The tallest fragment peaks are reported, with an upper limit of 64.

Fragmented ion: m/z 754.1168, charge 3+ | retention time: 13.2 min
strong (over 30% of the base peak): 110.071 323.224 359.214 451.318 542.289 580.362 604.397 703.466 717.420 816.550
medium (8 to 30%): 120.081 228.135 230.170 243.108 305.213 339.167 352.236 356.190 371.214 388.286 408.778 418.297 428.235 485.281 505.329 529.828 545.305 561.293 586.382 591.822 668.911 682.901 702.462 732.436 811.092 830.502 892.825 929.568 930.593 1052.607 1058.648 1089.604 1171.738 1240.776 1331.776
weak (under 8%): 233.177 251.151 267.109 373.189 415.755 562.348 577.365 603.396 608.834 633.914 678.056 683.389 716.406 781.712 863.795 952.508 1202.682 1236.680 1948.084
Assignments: 110.071: Imm-H; 228.135: internal LN; 243.108: internal NQ; 251.151: internal LH; 267.109: internal HE; 305.213: cleaved tag; 356.190: internal LNQ; 359.214: y3++; 373.189: internal LC(cam)V; 415.755: y4++; 418.297: b1; 451.318: y1; 505.329: b2; 545.305: y6++; 562.348: y2-H2O; 580.362: y2; 586.382: b3-H2O; 604.397: b3; 703.466: b4; 717.420: y3; 816.550: b5; 830.502: y4; 929.568: y5; 930.593: b6; 1058.648: b7; 1089.604: y6; 1171.738: b8; 1202.682: y7; 1331.776: b9
Proposed sequence: (tmtpro)-LSVVLNQLC(cam)VLHEK(tmtpro)
Assignment confidence: 0.99
Modified residues: a TMTpro tag on the N-terminus, carbamidomethylation on C9 and a TMTpro tag on K14
Formula: C89[13C]14H176N22[15N]4O27S
Calculated monoisotopic mass: 2259.3270 Da
Mass error: +0.7 ppm
Backbone bonds with an ion: 13 of 13
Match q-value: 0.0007
Neutral mass: 2259.329 Da

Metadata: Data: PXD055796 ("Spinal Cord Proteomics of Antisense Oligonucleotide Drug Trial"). Sample origin: Homo sapiens. Sample details: run type: fraction series; material: spinal cord tissue; extract: high-pH reversed-phase peptide fraction; fraction: 43. Proteins were subjected to digestion with trypsin. Tandem mass spectra were obtained on Orbitrap Astral by means of HCD fragmentation.